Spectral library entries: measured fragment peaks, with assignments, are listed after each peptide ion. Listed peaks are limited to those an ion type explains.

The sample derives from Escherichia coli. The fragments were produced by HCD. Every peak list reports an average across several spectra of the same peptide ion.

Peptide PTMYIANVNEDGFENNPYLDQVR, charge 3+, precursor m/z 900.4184
312.139:346 (b3-H2O)
330.147:397 (b3)
402.245:675 (y3)
445.737:398 (y7++)
465.219:378 (a4)
493.211:556 (b4)
517.275:1000 (y4)
606.295:432 (b5)
630.354:832 (y5)
677.325:591 (b6)
1118.548:602 (y9)
1247.594:479 (y10)
Match probability: 0.99

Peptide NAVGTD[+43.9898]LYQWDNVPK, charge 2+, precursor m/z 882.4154
129.103:246 (y1-H2O)
130.087:54 (y1-NH3)
136.077:69 (Y immonium)
147.114:126 (y1)
158.094:189 (a2)
159.094:45 (W immonium)
186.089:314 (b2)
226.157:161 (y2-H2O)
244.167:1000 (y2)
268.131:52 (b3-NH3)
285.158:231 (b3)
343.236:55 (y3)
440.253:54 (y4-NH3)
457.281:82 (y4)
572.308:89 (y5)
758.390:90 (y6)
886.448:68 (y7)
1049.518:106 (y8)
Match probability: 0.99

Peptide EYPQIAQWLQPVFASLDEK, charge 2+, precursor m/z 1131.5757
410.239:274 (int PQIA)
441.252:163 (int QIAQ)
538.299:220 (int PQIAQ)
591.299:284 (y5)
662.335:187 (y6)
809.415:392 (y7)
813.385:167 (b7-NH3)
985.513:300 (y17++)
1005.524:1000 (y9)
1133.577:200 (y10)
1246.677:484 (y11)
1432.751:493 (y12)
1543.779:177 (y13-NH3)
1560.797:238 (y13)
1631.857:438 (y14)
Match probability: 0.99

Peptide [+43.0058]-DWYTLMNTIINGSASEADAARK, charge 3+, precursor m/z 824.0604
215.137:395 (int TL)
327.109:276 (b2-H2O)
345.119:729 (b2)
347.137:203 (int MNT)
445.288:224 (y4)
508.179:266 (b3)
591.220:629 (b4-H2O)
631.354:202 (y6)
645.324:224 (y13++)
704.306:185 (b5-H2O)
752.394:179 (y15++)
809.412:451 (y16++)
847.423:273 (y8)
866.422:219 (y17-NH3++)
874.935:427 (y17++)
918.471:244 (y9)
931.480:257 (y18++)
982.001:381 (y19++)
1005.502:279 (y10)
1062.516:536 (y11)
1176.561:1000 (y12)
1289.645:907 (y13)
1402.730:185 (y14)
Match probability: 0.99